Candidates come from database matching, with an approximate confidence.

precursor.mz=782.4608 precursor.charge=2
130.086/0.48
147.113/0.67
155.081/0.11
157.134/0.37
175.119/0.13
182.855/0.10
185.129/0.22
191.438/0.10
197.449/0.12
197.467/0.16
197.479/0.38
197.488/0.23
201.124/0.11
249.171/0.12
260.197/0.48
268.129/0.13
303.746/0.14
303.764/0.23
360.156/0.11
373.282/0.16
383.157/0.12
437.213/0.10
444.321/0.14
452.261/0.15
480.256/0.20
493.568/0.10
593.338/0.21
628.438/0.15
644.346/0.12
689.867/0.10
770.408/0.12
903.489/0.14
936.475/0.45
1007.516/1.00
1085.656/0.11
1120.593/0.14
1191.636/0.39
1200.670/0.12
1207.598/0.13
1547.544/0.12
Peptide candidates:
#1 ALTGHLEDVALALLK (confidence 0.99)
Elemental formula: C71H122N18O21
Calculated mass: 1562.9032 Da
Precursor mass error: +2.5 ppm
Intensity explained: 61%
Backbone bonds with an ion: 9 of 14
Neutral mass: 1562.907 Da
Fragment annotation:
y1-NH3	130.09
y1	147.11
a2	157.13
b2	185.13
y2	260.20
y3	373.28
int(GHLE)	437.21
y4	444.32
a5	452.26
b5	480.26
b6	593.34
y6	628.44
b9	936.48
b10	1007.52
b11	1120.59
b12	1191.64

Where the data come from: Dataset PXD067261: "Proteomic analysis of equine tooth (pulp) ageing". This sample is of Equus caballus origin. Digestion protease: trypsin. The spectra were recorded on Q Exactive HF.